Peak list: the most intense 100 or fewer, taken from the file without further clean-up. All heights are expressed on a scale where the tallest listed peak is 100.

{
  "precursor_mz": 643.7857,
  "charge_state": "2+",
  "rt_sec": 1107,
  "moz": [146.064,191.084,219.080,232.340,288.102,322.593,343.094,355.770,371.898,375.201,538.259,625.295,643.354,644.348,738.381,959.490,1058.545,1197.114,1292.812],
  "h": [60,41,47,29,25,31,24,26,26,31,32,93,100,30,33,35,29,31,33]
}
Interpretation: MSSENLSYNNK - 99%
PTMs: none | Error: -3.1 ppm | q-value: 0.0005 | Measured neutral mass: 1285.557 Da
Labelled peaks:
a2 191.08
b2 219.08
b3-H2O 288.10
y3 375.20
y4 538.26
y5 625.30
y6 738.38

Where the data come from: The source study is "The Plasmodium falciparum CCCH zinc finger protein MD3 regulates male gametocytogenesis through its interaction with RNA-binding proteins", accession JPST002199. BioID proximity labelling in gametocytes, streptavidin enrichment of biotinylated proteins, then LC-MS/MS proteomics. The sample: organism: Plasmodium falciparum. Proteolysis: trypsin. Fragmentation was carried out by HCD.